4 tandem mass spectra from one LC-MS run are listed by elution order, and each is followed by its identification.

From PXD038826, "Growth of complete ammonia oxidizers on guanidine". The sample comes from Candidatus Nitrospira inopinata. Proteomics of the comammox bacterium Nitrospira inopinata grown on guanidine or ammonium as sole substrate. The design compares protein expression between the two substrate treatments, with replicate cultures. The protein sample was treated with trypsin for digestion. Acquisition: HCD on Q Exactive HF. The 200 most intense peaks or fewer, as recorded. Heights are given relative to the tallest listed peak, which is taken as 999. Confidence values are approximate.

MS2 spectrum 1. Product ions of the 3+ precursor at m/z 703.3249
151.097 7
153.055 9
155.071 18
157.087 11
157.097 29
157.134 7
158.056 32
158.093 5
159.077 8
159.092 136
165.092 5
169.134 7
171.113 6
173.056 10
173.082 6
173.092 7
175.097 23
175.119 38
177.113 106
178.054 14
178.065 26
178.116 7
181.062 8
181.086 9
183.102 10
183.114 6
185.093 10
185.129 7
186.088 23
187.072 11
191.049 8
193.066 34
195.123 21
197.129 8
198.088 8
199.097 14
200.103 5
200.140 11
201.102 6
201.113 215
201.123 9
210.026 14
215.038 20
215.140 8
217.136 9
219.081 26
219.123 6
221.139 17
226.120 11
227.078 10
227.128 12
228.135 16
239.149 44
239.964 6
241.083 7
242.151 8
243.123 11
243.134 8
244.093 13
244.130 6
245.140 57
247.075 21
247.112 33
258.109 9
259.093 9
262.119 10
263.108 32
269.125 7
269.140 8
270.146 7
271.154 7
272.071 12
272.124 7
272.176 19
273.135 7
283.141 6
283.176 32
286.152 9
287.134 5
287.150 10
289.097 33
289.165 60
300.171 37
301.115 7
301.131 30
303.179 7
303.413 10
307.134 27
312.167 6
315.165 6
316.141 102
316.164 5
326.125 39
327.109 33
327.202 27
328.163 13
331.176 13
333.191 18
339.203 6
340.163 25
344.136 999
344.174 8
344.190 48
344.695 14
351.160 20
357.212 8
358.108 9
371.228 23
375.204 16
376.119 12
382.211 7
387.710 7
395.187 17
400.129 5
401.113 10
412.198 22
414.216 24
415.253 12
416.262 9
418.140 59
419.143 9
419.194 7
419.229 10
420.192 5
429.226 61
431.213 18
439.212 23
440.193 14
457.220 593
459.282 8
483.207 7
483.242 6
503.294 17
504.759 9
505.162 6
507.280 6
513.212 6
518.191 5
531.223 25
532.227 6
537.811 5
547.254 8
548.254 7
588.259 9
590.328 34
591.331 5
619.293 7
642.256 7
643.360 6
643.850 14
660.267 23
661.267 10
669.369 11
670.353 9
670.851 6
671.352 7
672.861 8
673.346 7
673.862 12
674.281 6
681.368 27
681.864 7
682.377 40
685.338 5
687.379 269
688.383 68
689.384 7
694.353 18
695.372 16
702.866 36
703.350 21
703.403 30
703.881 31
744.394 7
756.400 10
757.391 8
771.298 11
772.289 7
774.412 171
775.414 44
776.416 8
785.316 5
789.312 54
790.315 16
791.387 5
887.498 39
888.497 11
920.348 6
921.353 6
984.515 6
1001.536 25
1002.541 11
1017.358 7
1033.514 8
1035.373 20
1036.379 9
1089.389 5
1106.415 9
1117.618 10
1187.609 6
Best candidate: C(+57.02)QELEEMDANLSPSSLQR with an M+1 precursor
Probability: 0.99
Competing matches: none
Molecular formula: C84H139N25O34S2
Annotated peaks:
687.38	y6
774.41	y7
688.38	y6 isotope
418.14	b3
789.31	b6
344.19	y6^2+
775.41	y7 isotope
887.50	y8
175.12	y1
590.33	y5
289.10	b2
1001.54	y9
531.22	b4
660.27	b5
1035.37	b8
503.29	y4
790.32	b6 isotope
344.70	y6^2+ isotope
376.12	int(EMD)
272.07	b2-17
669.37	y6-18
888.50	y8 isotope
1002.54	y9 isotope
771.30	b6-18
661.27	b5 isotope
287.15	y5-17^2+
401.11	b3-17
756.40	y7-18
416.26	y3
358.11	int(EMD-18)
670.35	y6-17
286.15	y2-17
1106.42	b9
419.14	b3 isotope
1036.38	b8 isotope
757.39	y7-17
776.42	y7 2nd isotope
303.18	y2
642.26	b5-18
1017.36	b8-18
387.71	y7^2+
772.29	b6-17
272.12	int(SPS)
671.35	y6-17 isotope
689.38	y6 2nd isotope
301.12	int(DAN)
315.17	int(NLS)
920.35	b7
984.52	y9-17
921.35	b7 isotope
513.21	b4-18
1187.61	y11
532.23	b4 isotope
505.16	int(EEMD)
400.13	b3-18
591.33	y5 isotope
1089.39	b9-17
158.09	y1-17

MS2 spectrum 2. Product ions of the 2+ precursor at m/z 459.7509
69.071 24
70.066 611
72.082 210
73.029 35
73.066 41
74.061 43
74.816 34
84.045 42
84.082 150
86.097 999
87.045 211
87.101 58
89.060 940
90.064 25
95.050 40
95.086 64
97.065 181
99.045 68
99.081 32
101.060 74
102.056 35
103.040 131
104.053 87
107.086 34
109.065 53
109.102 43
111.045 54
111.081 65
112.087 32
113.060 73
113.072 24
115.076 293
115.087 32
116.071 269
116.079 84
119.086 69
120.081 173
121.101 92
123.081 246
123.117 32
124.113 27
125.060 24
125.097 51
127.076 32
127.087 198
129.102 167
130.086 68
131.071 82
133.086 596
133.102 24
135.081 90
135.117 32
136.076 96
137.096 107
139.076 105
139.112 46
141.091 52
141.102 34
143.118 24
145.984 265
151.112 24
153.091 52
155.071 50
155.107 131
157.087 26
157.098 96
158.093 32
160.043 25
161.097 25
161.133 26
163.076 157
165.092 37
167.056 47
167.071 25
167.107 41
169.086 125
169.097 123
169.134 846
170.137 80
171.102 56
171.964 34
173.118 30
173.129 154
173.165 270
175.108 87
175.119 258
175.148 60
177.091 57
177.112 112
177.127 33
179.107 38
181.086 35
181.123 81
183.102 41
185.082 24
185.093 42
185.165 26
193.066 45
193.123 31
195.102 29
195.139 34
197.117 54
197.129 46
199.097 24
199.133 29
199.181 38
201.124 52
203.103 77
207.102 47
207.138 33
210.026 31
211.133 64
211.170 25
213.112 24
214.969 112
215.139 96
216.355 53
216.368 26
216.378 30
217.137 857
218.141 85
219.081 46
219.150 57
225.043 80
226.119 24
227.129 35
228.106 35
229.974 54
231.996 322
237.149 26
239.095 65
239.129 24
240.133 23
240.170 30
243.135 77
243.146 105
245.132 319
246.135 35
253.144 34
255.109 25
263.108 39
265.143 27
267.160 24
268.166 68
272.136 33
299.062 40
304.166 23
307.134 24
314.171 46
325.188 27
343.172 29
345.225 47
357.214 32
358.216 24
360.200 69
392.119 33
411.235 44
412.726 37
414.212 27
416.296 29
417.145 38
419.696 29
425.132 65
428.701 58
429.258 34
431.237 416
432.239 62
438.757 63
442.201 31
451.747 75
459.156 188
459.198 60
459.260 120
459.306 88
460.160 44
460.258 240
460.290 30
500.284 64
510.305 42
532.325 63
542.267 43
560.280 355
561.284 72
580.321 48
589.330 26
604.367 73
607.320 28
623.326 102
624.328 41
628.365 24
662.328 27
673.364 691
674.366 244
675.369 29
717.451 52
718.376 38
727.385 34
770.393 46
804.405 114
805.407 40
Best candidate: LMLEAANR with an M+1 precursor
Probability: 0.99
Competing matches: none
Molecular formula: C38H68N12O12S
Annotated peaks:
86.10	immonium L/I
217.14	a2
673.36	y6
431.24	y4
560.28	y5
245.13	b2
175.12	y1
674.37	y6 isotope
804.41	y7
104.05	immonium M
218.14	a2 isotope
561.28	y5 isotope
360.20	y3
432.24	y4 isotope
87.10	immonium L/I isotope
314.17	int(LEA)
542.27	y5-18
84.05	immonium E-18
805.41	y7 isotope
102.06	immonium E
246.14	b2 isotope
272.14	y2-17
112.09	immonium R-17
158.09	y1-17
675.37	y6 2nd isotope
343.17	y3-17
414.21	y4-17

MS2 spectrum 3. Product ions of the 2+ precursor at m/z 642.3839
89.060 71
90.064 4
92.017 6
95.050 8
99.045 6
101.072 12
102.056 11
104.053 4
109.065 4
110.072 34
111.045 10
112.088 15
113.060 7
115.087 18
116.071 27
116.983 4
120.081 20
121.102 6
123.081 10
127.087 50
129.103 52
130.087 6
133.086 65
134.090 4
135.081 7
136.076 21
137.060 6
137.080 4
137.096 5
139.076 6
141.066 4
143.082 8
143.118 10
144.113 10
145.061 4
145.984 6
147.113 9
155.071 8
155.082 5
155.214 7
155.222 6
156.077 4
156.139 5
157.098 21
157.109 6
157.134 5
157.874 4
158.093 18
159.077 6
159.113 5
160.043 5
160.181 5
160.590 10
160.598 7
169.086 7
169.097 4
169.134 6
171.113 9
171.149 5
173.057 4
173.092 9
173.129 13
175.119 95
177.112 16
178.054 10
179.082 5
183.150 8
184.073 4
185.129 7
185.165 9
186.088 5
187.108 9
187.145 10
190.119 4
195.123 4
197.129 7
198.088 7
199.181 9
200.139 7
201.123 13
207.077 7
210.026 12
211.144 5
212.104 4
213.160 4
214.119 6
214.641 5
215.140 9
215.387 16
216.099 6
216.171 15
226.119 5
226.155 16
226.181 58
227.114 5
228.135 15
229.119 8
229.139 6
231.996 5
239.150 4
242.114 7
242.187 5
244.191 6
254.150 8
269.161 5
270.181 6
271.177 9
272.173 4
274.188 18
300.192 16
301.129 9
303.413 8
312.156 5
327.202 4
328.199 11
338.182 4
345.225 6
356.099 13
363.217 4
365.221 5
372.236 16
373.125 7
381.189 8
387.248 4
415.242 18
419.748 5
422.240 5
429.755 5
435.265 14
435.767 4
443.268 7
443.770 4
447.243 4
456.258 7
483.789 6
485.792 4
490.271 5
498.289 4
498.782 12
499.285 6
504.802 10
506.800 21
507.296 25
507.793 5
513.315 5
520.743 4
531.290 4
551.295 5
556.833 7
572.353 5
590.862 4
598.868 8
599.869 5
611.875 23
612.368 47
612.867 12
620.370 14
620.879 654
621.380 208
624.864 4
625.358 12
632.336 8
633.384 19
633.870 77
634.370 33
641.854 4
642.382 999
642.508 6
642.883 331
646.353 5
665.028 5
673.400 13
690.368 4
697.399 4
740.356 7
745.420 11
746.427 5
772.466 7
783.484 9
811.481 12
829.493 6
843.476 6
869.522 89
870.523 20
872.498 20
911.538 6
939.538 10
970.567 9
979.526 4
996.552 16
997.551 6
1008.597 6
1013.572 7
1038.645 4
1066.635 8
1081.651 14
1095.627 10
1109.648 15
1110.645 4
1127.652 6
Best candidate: K(+43.01)SRPVTVQGLR
Probability: 0.85
Competing matches: none
Molecular formula: C54H98N20O16
Annotated peaks:
642.38	prec^2+
642.88	prec^2+ isotope
175.12	y1
869.52	y8
633.87	prec-17^2+
634.37	prec-17^2+ isotope
870.52	y8 isotope
415.24	b3
158.09	y1-17
300.19	int(VTV)
996.55	b9
1109.65	b10
112.09	immonium R-17
435.27	y8^2+
1081.65	a10
673.40	y6
101.07	immonium Q
811.48	b7
498.78	b9^2+
328.20	y3-17
504.80	y9-17^2+
144.11	a1
939.54	b8
1095.63	y10-17
783.48	a7
271.18	y2-17
556.83	y10^2+
456.26	y4-17
772.47	y7
242.11	b2-17
997.55	b9 isotope
345.23	y3
911.54	a8
1008.60	y9-17
499.29	b9^2+ isotope
157.11	y1-18
572.35	y5
513.32	y9^2+
490.27	b9-17^2+
387.25	a3
435.77	y8^2+ isotope
979.53	b9-17
1110.65	b10 isotope

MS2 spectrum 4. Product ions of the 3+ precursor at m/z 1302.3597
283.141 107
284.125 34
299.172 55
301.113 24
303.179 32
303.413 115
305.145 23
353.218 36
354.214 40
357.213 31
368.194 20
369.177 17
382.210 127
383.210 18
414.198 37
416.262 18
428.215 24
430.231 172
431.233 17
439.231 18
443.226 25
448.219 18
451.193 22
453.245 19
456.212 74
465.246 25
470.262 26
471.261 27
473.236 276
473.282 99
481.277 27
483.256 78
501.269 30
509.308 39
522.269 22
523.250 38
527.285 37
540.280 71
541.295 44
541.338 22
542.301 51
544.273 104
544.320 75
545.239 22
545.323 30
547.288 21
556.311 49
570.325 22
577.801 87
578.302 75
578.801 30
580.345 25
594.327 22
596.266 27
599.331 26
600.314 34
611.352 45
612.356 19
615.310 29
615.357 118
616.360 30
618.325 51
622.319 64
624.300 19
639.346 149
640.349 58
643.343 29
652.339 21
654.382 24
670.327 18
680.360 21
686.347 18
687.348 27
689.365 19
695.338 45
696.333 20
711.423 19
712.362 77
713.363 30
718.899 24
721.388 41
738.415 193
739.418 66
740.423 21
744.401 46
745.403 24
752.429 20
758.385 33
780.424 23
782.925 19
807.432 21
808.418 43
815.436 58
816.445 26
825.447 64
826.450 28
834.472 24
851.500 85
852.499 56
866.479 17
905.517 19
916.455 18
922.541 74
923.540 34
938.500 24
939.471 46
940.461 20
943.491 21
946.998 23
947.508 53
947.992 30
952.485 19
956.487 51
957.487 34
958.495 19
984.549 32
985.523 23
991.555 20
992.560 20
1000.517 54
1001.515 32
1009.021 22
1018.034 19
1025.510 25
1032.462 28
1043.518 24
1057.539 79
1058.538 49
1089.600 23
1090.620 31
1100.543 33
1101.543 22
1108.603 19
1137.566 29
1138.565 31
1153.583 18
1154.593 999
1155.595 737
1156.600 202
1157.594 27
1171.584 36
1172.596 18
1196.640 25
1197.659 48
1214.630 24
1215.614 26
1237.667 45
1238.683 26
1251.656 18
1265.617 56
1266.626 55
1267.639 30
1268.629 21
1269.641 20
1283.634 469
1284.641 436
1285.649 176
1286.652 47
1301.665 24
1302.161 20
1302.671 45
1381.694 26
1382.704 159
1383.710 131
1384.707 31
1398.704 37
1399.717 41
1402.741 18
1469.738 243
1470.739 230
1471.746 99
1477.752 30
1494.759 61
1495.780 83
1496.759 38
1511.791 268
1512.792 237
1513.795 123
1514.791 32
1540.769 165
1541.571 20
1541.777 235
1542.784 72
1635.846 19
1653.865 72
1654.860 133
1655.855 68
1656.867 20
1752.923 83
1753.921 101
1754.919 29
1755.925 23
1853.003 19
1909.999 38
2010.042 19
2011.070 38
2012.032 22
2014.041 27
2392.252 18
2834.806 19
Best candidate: VQALDNALMSQLNIPANVTGVVIASVEPGGQAEAAGLQR with an M+3 precursor
Probability: 0.90
Competing matches: VQALDNALMSQLNIPAN(+0.98)VTGVVIASVEPGGQAEAAGLQR with an M+2 precursor (prob. 0.05)
The 1 Da shift has two readings: isotope or deamidation.
Molecular formula: C167H281N49O56S
Annotated peaks for the first candidate:
1154.59	y12
1155.60	y12 isotope
1283.63	y13
1284.64	y13 isotope
1511.79	b14
1469.74	y15
1512.79	b14 isotope
1541.78	y16 isotope
1470.74	y15 isotope
1156.60	y12 2nd isotope
1285.65	y13 2nd isotope
1540.77	y16
1382.70	y14
1654.86	y17 isotope
1383.71	y14 isotope
382.21	int(PANV)
1513.80	b14 2nd isotope
615.36	y6
283.14	int(PAN)
1753.92	y18 isotope
473.28	y4
1471.75	y15 2nd isotope
577.80	y12^2+
1752.92	y18
1057.54	y11
483.26	int(PANVT)
712.36	b7
578.30	y12^2+ isotope
544.32	y5
1542.78	y16 2nd isotope
1653.87	y17
540.28	int(PANVTG)
1655.86	y17 2nd isotope
825.45	b8
1494.76	b14-17
815.44	y8
1265.62	y13-18
299.17	b3
1266.63	y13-18 isotope
1000.52	y10
956.49	b9
1058.54	y11 isotope
1286.65	y13 3rd isotope
744.40	y7
695.34	b7-17
808.42	b8-17
1399.72	b13 isotope
414.20	int(ALDN)
1398.70	b13
527.29	b5
1171.58	b11
957.49	b9 isotope
284.13	int(EPG)
1514.79	b14 3rd isotope
1001.52	y10 isotope
303.18	y2
1384.71	y14 2nd isotope
1138.57	y12-17 isotope
357.21	int(VTGV)
713.36	b7 isotope
545.32	y5 isotope
1267.64	y13-18 2nd isotope
578.80	y12^2+ 2nd isotope
616.36	y6 isotope
1754.92	y18 2nd isotope
1137.57	y12-17
826.45	b8 isotope
1157.59	y12 3rd isotope
816.45	y8 isotope
443.23	int(SQLN)
1025.51	b10-18
1043.52	b10
301.11	int(DNA)
745.40	y7 isotope
428.22	int(QALD)
1755.93	y18 3rd isotope
807.43	b8-18
943.49	y9
1656.87	y17 3rd isotope
624.30	b6-17
1635.85	y17-18
958.50	b9 2nd isotope
383.21	int(PANV) isotope
416.26	y3
1172.60	b11 isotope